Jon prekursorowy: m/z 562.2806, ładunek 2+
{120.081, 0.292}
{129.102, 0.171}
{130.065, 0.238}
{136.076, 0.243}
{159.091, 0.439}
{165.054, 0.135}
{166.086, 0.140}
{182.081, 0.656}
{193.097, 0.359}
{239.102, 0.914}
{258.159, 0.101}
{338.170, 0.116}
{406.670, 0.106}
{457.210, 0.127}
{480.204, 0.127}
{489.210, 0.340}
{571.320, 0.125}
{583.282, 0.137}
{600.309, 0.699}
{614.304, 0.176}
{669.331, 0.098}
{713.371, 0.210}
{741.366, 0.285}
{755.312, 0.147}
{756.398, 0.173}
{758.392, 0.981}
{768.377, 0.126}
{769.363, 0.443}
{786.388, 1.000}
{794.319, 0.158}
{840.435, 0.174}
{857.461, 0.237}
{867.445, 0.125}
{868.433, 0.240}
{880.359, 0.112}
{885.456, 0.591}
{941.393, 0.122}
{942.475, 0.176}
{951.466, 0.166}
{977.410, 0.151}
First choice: ATKGNQWVGY
Reliability: almost certain
Other possibilities: none found
Formula: C51H74N14O15
Error: +0.7 ppm
Precursor neutral mass: 1122.547 Da
Peak labels:
mz,ion
136.08,imm Y
159.09,imm W
182.08,y1
239.10,y2
338.17,y3
583.28,b6-NH3
600.31,b6
758.39,a7
768.38,b7-H2O
769.36,b7-NH3
786.39,b7
857.46,a8
867.45,b8-H2O
868.43,b8-NH3
885.46,b8
942.48,b9
951.47,y8

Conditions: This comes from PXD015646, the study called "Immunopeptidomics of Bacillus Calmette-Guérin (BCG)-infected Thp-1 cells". The study looks for mycobacterial peptides presented by HLA molecules on THP-1 macrophages infected with BCG, to find new tuberculosis vaccine antigens. HLA class I (W6/32) peptides were eluted from infected cells under several conditions (live or heat-killed BCG, with or without IFN-gamma plus anti-IL10, harvested at 1 or 7 days). Each sample was split into two HPLC fraction pools. Data were acquired on peptides that had not been treated with a protease. Spectra from Orbitrap Fusion Lumos.